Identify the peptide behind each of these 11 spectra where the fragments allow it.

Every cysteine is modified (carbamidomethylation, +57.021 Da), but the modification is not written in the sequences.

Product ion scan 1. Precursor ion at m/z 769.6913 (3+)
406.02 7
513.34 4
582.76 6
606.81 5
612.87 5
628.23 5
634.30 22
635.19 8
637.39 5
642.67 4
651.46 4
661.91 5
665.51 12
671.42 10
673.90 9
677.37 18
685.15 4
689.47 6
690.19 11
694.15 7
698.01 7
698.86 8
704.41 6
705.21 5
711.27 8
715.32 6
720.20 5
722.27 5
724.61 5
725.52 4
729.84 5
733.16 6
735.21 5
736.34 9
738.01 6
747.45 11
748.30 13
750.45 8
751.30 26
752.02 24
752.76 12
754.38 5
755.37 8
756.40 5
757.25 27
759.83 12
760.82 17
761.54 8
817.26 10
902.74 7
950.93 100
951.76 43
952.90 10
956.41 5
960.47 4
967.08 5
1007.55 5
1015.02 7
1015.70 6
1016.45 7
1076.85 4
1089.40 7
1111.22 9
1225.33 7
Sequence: not identified

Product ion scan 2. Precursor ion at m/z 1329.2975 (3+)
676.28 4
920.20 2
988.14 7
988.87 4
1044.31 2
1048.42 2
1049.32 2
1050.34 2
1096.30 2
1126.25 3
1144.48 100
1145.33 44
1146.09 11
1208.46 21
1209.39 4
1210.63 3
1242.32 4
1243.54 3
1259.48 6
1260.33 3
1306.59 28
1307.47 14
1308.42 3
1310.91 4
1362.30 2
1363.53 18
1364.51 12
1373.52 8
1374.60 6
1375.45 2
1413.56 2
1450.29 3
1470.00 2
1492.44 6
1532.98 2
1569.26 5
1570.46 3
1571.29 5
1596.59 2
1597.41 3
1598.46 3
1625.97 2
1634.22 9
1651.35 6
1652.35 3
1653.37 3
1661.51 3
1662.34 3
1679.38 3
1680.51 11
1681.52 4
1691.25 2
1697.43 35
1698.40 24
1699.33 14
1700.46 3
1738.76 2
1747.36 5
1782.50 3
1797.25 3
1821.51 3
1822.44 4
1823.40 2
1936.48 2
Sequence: LNTSTSDPDAGTVNPVQPSEPIISDSSQVQEDAISTER at M+1 [85%]
Explained intensity: 57%; Protein's organism: Ceratopteris richardii
Explained peaks:
  920.20 y8+
  1362.30 y12+
  1651.35 y15+
  1144.48 y21++
  1208.46 y22++
  1306.59 y24++
  1363.53 y25++
  1373.52 b14+
  1569.26 b16+
  1697.43 b17+
  1532.98 b30++
  1597.41 b31++
  1242.32 b13-NH3+
  1680.51 b17-NH3+
  1634.22 y31++ or y15-NH3+
  1374.60 b14+ isotope
  1570.46 b16+ isotope
  1652.35 y15+ isotope
  1698.40 b17+ isotope

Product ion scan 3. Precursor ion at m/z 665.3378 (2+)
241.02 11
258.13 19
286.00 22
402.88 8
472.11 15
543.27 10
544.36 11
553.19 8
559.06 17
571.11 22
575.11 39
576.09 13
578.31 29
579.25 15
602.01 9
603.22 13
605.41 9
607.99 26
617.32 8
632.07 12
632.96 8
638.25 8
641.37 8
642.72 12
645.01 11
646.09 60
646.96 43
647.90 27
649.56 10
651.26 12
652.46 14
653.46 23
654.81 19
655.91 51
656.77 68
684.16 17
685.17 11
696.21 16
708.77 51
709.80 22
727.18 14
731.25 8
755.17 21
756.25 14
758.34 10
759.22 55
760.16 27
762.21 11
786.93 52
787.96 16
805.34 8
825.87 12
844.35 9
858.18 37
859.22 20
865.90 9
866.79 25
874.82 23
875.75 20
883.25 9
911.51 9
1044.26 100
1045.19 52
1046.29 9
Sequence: WVGEVLAPDSEK [70%]
Explained peaks:
  575.11 y5+
  646.09 y6+
  759.22 y7+
  858.18 y8+
  1044.26 y10+
  286.00 b2+
  472.11 b4+
  571.11 b5+
  684.16 b6+
  755.17 b7+
  553.19 b5-H2O+
  655.91 precursor-H2O++
  576.09 y5+ isotope
  760.16 y7+ isotope
  859.22 y8+ isotope
  1045.19 y10+ isotope

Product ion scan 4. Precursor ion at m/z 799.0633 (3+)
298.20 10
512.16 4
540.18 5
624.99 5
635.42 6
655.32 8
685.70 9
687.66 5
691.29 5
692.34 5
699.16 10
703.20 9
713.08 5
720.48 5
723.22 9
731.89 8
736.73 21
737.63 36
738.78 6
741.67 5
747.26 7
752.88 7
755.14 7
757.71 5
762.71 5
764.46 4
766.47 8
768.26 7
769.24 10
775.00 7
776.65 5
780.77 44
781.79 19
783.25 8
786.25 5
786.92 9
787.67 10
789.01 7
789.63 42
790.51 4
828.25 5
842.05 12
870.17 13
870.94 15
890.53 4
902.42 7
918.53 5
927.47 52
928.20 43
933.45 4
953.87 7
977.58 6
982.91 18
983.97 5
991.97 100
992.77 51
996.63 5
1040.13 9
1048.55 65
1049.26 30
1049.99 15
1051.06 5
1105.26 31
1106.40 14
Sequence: ALLLEDGATETQEASATSNTDKK at M+2 [90%]
Explained intensity: 34%; Protein's organism: Ceratopteris richardii
Explained peaks:
  692.34 y6+
  870.17 y17++
  927.47 y18++
  991.97 y19++
  1048.55 y20++
  1105.26 y21++
  298.20 b3+
  655.32 b6+
  783.25 b8+
  933.45 y9-H2O+
  982.91 y19-H2O++

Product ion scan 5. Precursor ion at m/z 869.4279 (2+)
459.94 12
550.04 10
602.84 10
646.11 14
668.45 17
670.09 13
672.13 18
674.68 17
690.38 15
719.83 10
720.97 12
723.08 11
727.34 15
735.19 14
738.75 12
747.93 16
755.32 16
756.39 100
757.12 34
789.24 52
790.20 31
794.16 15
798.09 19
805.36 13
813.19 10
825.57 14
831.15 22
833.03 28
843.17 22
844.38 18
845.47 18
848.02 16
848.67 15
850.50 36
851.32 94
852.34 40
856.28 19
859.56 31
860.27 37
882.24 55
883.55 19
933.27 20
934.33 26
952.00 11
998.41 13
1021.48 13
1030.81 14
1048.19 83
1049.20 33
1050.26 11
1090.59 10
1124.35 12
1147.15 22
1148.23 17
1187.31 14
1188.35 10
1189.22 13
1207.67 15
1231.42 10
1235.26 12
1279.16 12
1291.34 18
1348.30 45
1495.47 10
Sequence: IIYGGSVN[Deamidated]GANCAELAK [80%]
Explained peaks:
  459.94 y4+
  1048.19 y10+
  1147.15 y11+
  1291.34 y13+
  646.11 y13++
  1348.30 y14+
  674.68 y14++
  756.39 y15++
  690.38 b7+
  672.13 b7-H2O+
  1189.22 b12-H2O+
  805.36 b8+ or y7+
  933.27 y9+ or b10+
  860.27 precursor-H2O++
  1049.20 y10+ isotope
  1148.23 y11+ isotope

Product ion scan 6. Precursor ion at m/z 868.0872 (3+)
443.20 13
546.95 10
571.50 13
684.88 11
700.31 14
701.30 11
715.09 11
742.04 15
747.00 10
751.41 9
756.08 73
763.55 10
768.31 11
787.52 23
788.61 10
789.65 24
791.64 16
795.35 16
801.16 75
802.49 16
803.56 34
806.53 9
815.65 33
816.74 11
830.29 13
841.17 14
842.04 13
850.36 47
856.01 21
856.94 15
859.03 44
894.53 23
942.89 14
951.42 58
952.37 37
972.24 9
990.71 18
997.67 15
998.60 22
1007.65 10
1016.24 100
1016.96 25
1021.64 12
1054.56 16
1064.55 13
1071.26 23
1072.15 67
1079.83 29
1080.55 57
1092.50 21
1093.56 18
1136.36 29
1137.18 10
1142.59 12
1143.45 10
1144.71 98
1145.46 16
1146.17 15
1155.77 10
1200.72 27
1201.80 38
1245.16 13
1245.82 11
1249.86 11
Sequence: LSLEQENASFNILHDTEAEQQGK at M+1 [90%]
Explained intensity: 34%; Protein's organism: Ceratopteris richardii
Explained peaks:
  1142.59 y10+
  684.88 y12++
  742.04 y13++
  815.65 y14++
  859.03 y15++
  894.53 y16++
  951.42 y17++
  1016.24 y18++
  1144.71 y20++
  763.55 y20+++
  801.16 y21+++
  830.29 y22+++
  700.31 b6+
  1143.45 y10+ isotope

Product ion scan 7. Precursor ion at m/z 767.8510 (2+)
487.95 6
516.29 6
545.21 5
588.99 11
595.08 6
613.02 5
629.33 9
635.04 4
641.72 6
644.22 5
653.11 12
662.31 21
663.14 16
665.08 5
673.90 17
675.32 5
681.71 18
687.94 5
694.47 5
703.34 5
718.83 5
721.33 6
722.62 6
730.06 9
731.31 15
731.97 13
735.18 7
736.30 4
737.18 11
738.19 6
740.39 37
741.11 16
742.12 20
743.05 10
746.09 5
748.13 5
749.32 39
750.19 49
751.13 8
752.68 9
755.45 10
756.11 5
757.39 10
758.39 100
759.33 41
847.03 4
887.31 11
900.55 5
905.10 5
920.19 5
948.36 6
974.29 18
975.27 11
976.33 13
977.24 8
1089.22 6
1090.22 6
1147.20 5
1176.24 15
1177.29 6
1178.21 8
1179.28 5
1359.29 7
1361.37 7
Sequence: GNGESDSFSHELVR at M+1 [99%]
Explained intensity: 35%; Protein's organism: Ceratopteris richardii
Explained peaks:
  516.29 y4+
  653.11 y5+
  740.39 y6+
  887.31 y7+
  974.29 y8+
  1089.22 y9+
  545.21 y9++
  1176.24 y10+
  588.99 y10++
  681.71 y12++
  1147.20 b11+
  1359.29 b13+
  758.39 precursor-H2O++
  975.27 y8+ isotope
  1177.29 y10+ isotope

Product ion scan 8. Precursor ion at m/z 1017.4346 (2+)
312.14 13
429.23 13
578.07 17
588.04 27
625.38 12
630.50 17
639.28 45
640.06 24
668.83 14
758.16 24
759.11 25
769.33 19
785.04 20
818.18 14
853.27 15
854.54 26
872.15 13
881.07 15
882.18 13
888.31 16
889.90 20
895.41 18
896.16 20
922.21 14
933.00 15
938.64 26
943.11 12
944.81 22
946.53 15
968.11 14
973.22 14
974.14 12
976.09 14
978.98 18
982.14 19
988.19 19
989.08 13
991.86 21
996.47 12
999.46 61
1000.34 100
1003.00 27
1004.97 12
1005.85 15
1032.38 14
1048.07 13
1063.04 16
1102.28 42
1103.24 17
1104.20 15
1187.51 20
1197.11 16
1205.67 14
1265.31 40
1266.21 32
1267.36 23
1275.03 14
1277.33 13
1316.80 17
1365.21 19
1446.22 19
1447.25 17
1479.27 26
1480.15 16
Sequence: IYDYDVYN[Deamidated]DLGNPDNDK [25%]; or IYDYDVYNDLGN[Deamidated]PDNDK [10%]
The fragments leave the site open.
Explained peaks, assuming the first:
  588.04 y5+
  759.11 y7+
  872.15 y8+
  1102.28 y10+
  1265.31 y11+
  1103.24 y10+ isotope
  1266.21 y11+ isotope

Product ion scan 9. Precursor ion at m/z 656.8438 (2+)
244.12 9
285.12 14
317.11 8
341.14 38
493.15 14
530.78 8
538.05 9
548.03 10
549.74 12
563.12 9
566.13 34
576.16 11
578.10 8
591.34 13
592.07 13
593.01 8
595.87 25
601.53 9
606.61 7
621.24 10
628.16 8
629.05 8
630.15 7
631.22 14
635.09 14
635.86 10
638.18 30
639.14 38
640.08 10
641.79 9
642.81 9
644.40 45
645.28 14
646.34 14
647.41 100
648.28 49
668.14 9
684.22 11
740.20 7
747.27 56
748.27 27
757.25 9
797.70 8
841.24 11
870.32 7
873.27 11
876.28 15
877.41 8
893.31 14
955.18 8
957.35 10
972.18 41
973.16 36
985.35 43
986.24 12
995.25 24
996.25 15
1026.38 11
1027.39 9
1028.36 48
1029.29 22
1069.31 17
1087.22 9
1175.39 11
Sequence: SSDFEPPIVPPK [50%]
Explained peaks:
  244.12 y2+
  341.14 y3+
  747.27 y7+
  876.28 y8+
  566.13 b5+
  873.27 b8+
  972.18 b9+
  1069.31 b10+
  548.03 b5-H2O+
  955.18 b9-NH3+
  538.05 a5+
  647.41 precursor-H2O++
  748.27 y7+ isotope
  877.41 y8+ isotope

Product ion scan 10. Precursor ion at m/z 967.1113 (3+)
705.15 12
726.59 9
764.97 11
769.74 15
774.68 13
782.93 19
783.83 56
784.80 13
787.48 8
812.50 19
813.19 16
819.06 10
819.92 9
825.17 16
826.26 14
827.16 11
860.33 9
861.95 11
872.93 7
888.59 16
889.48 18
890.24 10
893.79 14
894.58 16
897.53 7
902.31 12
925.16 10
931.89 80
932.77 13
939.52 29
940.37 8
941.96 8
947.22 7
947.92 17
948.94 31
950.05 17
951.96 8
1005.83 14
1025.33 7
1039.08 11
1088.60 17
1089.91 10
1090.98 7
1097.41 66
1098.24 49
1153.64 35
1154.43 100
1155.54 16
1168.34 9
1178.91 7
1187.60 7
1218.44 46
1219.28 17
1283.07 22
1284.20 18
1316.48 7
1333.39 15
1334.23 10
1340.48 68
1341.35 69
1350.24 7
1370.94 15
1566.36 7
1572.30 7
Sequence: HEVVPQAVEM[Oxidation]VDSKPDDDSVIEEDLS at M+1 [90%]
Explained intensity: 39%; Protein's organism: Ceratopteris richardii
Explained peaks:
  705.15 y6+
  1333.39 y12+
  860.33 b8+
  783.83 b14++
  889.48 b16++
  1097.41 b20++
  1154.43 b21++
  1283.07 b23++
  1340.48 b24++
  931.89 b25+++
  872.93 y16-H2O++
  1039.08 b19-H2O++
  1088.60 b20-H2O++
  1334.23 y12+ isotope

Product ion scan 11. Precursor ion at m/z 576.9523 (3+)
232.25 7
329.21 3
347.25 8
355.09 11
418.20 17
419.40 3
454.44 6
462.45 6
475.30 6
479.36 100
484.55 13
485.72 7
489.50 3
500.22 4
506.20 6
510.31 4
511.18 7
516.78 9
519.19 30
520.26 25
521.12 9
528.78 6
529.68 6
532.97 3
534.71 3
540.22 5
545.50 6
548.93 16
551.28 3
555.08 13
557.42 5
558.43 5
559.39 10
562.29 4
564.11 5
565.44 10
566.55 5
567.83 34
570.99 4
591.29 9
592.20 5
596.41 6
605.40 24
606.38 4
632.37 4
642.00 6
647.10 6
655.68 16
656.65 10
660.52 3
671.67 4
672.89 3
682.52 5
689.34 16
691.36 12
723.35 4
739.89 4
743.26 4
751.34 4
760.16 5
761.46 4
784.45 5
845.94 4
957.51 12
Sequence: VDDHIGIAM[Oxidation]AGLTADGR at M+1 [98%]
Explained intensity: 26%; Protein's organism: Ceratopteris richardii
Explained peaks:
  232.25 y2+
  347.25 y3+
  418.20 y4+
  519.19 y5+
  632.37 y6+
  689.34 y7+
  454.44 y9++
  484.55 b9++
  548.93 b11++
  605.40 b12++
  655.68 b13++
  562.29 b5-H2O+

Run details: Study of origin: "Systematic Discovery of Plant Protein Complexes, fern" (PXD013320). Sample species: Ceratopteris richardii. The peptides come from proteins digested with trypsin. Mass spectrometer: Orbitrap Fusion. Fragment m/z values are accurate only to about 0.5.